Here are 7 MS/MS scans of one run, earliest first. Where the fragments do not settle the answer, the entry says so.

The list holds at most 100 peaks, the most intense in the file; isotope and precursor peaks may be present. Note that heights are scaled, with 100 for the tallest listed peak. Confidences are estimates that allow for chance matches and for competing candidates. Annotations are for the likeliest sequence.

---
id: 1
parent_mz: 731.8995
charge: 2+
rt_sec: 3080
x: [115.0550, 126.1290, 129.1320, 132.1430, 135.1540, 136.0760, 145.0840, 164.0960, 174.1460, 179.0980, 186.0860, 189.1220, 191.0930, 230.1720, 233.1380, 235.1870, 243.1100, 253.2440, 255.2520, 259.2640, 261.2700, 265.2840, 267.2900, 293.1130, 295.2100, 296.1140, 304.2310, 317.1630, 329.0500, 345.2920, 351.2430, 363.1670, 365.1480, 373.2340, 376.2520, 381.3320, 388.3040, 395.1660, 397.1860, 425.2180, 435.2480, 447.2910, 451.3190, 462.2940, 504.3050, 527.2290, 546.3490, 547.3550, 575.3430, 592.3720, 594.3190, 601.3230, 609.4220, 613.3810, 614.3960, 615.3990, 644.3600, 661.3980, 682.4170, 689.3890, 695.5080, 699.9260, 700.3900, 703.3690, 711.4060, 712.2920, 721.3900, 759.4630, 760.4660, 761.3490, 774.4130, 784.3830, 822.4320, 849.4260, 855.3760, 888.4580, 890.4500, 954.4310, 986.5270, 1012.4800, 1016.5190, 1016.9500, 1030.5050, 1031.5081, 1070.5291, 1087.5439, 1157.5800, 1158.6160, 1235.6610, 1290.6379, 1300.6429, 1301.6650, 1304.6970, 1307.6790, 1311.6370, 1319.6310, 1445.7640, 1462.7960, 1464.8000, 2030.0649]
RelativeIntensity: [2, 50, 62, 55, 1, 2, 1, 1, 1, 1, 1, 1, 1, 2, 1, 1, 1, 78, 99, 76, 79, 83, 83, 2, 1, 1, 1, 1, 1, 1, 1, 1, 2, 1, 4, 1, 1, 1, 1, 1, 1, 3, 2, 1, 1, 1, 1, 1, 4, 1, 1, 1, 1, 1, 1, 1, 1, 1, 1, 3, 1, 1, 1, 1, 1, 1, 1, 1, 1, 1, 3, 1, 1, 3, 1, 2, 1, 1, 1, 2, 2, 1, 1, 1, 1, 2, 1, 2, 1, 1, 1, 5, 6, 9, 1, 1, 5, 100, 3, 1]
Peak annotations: 1462.7960 = precursor, 129.1320 = tag reporter, 132.1430 = tag reporter, 126.1290 = tag reporter, 376.2520 = b1, 575.3430 = b3, 774.4130 = y3, 849.4260 = b5, 689.3890 = b4, 447.2910 = b2, 1016.5190 = y5, 1012.4800 = b6, 888.4580 = y4, 1087.5439 = y6, 451.3190 = y1, 136.0760 = imm(Y), 547.3550 = a3, 661.3980 = a4, 135.1540 = tag reporter, 1070.5291 = y6-NH3
Call: (+304.21)-AAQNC(+57.02)YK(+304.21) - probable
Backbone bonds with an ion: 6 of 6

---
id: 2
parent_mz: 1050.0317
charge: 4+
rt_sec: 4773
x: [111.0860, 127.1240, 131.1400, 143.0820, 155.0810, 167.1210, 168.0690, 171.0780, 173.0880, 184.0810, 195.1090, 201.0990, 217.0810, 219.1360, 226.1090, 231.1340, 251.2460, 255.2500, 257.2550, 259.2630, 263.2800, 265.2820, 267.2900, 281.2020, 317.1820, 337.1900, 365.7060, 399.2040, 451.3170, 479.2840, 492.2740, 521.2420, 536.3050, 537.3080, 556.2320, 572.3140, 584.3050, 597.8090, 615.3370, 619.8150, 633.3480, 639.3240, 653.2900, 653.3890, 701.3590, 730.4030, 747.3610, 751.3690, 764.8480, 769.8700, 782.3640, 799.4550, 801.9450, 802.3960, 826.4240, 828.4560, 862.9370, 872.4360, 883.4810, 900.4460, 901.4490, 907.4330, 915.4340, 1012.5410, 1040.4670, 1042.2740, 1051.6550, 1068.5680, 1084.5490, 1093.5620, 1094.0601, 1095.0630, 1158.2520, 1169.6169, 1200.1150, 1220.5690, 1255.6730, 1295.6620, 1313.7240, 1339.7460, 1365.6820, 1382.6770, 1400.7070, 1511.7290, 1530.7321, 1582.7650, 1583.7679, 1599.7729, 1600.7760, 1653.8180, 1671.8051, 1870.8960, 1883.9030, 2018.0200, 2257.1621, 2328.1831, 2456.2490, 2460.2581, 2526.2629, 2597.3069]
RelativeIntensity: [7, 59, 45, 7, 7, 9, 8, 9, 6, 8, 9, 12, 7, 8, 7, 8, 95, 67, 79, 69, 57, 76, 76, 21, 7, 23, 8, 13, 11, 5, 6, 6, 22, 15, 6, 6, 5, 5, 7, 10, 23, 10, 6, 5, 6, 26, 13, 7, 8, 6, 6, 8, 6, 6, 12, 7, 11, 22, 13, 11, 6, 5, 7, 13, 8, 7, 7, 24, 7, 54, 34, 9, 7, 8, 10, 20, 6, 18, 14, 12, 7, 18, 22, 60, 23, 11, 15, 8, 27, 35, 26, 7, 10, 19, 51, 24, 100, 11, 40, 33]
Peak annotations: 1511.7290 = b14-H2O, 127.1240 = tag reporter, 131.1400 = tag reporter, 2526.2629 = y24, 1653.8180 = b16-H2O, 2597.3069 = y25, 1600.7760 = b15, 1671.8051 = b16, 730.4030 = b5, 1068.5680 = b9, 633.3480 = b4, 1400.7070 = b13, 536.3050 = b3, 1295.6620 = b12-H2O, 1382.6770 = b13-H2O, 537.3080 = b3 iso1, 1583.7679 = b15-H2O iso1, 883.4810 = y5, 1339.7460 = y10, 1582.7650 = b15-H2O, 451.3170 = y1, 1169.6169 = b10, 1870.8960 = b19, 615.3370 = b4-H2O, 1084.5490 = y19-NH3++, 479.2840 = b2, 653.3890 = y3
Call: (+304.21)-SSGPPPPSGTSGSEAAAGAAAPASQ(-17.03)HP(+15.99)ATGTGAVQTEAMK(+304.21) - outside chance; else (+304.21)-SSGPPPPSGTSGSEAAAGAAAP(+15.99)ASQ(-17.03)HPATGTGAVQTEAMK(+304.21) - outside chance

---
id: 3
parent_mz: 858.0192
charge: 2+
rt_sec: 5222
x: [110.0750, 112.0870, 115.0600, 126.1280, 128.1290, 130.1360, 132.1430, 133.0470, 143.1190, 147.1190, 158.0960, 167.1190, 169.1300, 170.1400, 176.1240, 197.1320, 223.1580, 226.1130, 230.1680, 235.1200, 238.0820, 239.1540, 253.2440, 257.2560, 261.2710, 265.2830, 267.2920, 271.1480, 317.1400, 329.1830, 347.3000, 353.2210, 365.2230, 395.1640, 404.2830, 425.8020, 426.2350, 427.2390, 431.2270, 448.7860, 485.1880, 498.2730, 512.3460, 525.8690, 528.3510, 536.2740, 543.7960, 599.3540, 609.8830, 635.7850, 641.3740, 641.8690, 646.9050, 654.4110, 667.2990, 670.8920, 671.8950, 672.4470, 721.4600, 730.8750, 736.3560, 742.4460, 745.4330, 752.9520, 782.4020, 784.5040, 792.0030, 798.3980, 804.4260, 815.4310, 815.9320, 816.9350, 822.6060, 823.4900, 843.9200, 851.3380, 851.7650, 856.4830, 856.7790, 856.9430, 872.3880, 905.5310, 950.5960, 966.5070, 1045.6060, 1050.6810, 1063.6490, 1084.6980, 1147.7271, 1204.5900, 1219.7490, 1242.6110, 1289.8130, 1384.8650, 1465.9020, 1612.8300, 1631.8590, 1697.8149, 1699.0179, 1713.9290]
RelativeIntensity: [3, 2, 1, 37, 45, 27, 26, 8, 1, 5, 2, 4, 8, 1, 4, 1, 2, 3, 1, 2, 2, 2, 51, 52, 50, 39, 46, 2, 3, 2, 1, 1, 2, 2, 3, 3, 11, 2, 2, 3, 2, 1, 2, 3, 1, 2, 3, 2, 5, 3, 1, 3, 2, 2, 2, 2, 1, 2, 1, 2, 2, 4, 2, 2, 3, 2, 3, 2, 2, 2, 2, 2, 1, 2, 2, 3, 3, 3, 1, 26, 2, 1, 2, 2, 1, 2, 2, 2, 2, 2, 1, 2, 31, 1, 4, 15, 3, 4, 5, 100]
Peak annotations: 128.1290 = tag reporter, 126.1280 = tag reporter, 1289.8130 = b7, 130.1360 = tag reporter, 132.1430 = tag reporter, 426.2350 = y4, 609.8830 = b6++, 1465.9020 = b9-H2O, 742.4460 = b9++, 792.0030 = b10++, 329.1830 = y3, 1050.6810 = b4, 427.2390 = y4 iso1, 1147.7271 = b5, 822.6060 = a2
Call: (+304.21)-LK(+304.21)AEPAAPPVN - uncertain

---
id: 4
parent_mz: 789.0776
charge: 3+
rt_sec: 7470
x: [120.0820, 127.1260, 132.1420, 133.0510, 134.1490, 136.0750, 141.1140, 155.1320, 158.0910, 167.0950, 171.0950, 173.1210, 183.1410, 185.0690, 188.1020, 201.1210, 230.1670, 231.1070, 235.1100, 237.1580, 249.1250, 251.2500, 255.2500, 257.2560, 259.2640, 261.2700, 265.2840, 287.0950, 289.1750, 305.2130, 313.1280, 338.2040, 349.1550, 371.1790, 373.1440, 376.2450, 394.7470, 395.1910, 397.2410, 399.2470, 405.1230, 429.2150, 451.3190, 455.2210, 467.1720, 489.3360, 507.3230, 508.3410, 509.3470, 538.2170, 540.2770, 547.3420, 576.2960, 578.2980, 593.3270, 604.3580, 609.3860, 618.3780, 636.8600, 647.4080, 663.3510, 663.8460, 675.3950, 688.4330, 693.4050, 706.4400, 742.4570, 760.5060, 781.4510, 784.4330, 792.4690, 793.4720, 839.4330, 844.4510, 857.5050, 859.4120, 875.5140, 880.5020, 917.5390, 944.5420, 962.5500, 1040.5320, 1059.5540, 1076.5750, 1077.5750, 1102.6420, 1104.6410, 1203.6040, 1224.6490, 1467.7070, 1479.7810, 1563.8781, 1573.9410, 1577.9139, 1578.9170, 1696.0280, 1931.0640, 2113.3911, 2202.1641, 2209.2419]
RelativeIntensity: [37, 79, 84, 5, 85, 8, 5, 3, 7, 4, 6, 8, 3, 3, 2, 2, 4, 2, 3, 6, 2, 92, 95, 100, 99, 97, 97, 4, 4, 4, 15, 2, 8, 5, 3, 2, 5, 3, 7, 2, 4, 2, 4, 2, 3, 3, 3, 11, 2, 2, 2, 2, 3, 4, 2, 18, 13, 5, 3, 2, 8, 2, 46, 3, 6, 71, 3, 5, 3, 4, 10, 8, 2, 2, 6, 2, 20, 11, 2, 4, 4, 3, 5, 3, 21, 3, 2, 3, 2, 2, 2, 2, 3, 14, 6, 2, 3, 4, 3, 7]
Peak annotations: 134.1490 = tag reporter, 132.1420 = tag reporter, 127.1260 = tag reporter, 706.4400 = y4, 675.3950 = b4, 120.0820 = imm(F), 1077.5750 = b8, 875.5140 = b6, 604.3580 = b3, 609.3860 = y3, 880.5020 = y6, 508.3410 = y2, 397.2410 = y5++, 857.5050 = b6-H2O, 1059.5540 = b8-H2O, 451.3190 = y1, 944.5420 = b7-H2O, 305.2130 = tag ion, 962.5500 = b7, 489.3360 = b2, 688.4330 = y4-H2O, 1040.5320 = y7, 647.4080 = a4, 1224.6490 = b9, 509.3470 = y2 iso1, 1467.7070 = b11-H2O, 376.2450 = b1
Call: (+304.21)-AIDALSSDFTC(+57.02)SSPTGK(+304.21) - secure
Backbone bonds with an ion: 15 of 16

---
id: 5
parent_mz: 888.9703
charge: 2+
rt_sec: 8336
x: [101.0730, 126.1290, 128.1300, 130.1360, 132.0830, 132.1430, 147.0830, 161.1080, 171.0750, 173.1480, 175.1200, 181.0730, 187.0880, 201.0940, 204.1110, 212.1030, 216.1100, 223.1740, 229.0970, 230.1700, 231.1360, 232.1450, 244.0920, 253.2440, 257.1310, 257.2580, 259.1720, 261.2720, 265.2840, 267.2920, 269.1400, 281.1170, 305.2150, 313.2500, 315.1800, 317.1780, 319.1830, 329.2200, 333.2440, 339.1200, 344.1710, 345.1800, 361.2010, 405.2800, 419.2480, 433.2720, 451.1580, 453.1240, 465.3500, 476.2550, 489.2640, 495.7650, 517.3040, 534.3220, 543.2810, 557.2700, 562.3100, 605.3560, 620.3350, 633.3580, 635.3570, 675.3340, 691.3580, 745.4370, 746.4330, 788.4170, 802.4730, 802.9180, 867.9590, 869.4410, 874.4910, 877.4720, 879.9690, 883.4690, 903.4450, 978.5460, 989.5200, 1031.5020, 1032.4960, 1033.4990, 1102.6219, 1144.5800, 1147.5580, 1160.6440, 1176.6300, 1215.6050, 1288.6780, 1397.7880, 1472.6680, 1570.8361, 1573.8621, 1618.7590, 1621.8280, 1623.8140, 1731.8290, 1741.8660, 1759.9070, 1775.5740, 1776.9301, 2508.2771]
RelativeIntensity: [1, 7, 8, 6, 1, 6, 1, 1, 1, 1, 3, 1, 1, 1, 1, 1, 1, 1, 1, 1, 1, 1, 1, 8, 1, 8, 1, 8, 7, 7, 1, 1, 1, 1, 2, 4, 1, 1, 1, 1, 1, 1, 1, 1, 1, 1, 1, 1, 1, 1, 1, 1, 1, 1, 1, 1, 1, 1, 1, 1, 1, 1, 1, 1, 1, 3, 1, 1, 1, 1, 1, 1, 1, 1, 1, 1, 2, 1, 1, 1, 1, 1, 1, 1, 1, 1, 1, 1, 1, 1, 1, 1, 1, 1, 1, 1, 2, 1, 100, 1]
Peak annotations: 1776.9301 = precursor, 128.1300 = tag reporter, 126.1290 = tag reporter, 130.1360 = tag reporter, 132.1430 = tag reporter, 788.4170 = y5, 175.1200 = y1, 989.5200 = b6, 433.2720 = b1, 633.3580 = b3, 746.4330 = b4, 562.3100 = b2, 1102.6219 = b7, 344.1710 = y2-NH3, 874.4910 = b5, 489.2640 = y3, 903.4450 = y6, 1144.5800 = y8, 1031.5020 = y7, 405.2800 = a1, 1215.6050 = y9, 305.2150 = tag ion, 361.2010 = y2, 879.9690 = precursor-H2O++, 534.3220 = a2, 1288.6780 = b8, 675.3340 = y4, 605.3560 = a3
Call: (+304.21)-QEAIQDLWQWR - uncertain

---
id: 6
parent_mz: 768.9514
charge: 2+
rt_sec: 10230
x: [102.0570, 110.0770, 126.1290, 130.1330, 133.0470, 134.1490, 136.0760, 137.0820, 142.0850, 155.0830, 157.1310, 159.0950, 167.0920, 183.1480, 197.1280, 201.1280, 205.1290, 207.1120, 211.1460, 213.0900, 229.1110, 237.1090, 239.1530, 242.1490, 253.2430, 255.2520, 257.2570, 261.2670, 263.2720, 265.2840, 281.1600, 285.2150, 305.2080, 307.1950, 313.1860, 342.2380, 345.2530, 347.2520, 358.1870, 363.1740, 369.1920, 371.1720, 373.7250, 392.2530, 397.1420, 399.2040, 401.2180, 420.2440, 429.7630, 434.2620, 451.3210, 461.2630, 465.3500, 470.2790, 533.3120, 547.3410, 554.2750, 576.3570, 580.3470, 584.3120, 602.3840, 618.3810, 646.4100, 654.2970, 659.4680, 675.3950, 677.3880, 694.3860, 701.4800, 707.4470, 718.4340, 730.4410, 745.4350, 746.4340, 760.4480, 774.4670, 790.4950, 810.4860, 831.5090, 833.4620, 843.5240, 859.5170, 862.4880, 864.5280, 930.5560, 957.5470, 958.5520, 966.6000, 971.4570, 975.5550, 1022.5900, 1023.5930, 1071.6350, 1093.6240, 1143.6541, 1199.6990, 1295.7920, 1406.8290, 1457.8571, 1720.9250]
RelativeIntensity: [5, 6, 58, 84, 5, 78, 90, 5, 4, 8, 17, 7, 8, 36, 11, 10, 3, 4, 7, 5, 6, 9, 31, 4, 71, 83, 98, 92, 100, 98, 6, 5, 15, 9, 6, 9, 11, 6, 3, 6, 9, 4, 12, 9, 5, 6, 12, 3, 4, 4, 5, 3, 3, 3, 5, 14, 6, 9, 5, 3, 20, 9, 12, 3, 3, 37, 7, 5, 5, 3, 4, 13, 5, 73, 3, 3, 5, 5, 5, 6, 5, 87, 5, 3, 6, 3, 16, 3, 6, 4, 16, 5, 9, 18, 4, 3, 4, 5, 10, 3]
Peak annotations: 136.0760 = imm(Y), 859.5170 = b5, 130.1330 = tag reporter, 134.1490 = tag reporter, 746.4340 = b4, 126.1290 = tag reporter, 675.3950 = b3, 1093.6240 = b7, 1022.5900 = b6, 547.3410 = b2, 313.1860 = y3-H2O, 1023.5930 = b6 iso1, 862.4880 = y8, 434.2620 = b1, 760.4480 = precursor-NH3++
Call: (+304.21)-ELQALYALQAL - secure
Backbone bonds with an ion: 7 of 10

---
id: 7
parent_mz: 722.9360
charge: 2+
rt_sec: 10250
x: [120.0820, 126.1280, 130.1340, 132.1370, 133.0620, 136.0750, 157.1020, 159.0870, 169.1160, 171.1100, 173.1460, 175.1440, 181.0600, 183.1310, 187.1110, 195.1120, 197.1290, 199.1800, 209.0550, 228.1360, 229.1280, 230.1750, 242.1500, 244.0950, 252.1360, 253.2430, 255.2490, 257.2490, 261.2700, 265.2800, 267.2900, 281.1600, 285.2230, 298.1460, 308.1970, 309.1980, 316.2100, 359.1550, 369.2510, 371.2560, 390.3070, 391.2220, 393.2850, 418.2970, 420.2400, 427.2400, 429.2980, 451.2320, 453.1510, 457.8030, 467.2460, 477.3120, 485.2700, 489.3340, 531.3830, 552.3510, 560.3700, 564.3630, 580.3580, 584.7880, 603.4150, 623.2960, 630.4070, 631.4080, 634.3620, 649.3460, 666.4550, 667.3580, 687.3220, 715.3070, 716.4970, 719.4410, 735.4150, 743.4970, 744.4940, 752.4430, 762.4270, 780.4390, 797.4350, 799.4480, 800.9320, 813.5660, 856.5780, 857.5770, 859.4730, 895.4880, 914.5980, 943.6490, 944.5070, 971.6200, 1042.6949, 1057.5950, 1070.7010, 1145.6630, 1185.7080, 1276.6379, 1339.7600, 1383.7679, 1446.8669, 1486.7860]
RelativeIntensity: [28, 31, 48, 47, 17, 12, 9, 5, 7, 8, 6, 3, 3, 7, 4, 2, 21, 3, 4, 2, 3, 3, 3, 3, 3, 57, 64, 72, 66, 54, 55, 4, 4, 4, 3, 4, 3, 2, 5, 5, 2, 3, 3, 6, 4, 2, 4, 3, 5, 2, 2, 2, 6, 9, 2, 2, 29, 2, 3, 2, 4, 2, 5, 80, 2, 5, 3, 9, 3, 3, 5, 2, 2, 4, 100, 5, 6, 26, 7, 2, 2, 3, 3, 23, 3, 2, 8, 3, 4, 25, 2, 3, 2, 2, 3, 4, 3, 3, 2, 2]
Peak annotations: 744.4940 = b5, 631.4080 = b4, 130.1340 = tag reporter, 132.1370 = tag reporter, 126.1280 = tag reporter, 560.3700 = b3, 971.6200 = b8, 857.5770 = b6, 489.3340 = b2, 914.5980 = b7, 797.4350 = y8-NH3, 418.2970 = b1, 369.2510 = int(AAIL), 716.4970 = a5, 603.4150 = a4, 1185.7080 = b10, 242.1500 = y2-H2O, 228.1360 = int(LGG), 390.3070 = a1
Call: (+304.21)-LAAAILGGVDQI - secure
Backbone bonds with an ion: 9 of 11

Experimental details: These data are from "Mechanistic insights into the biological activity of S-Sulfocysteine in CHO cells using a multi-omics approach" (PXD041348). Species sampled: Cricetulus griseus. Conditions of this sample: run type: fraction series; strain: CHO-K1 GS; material: cells; extract: tryptic peptides, high pH reversed-phase fraction; fraction: fraction 3. Cleavage enzyme: trypsin. Source instrument: timsTOF Pro.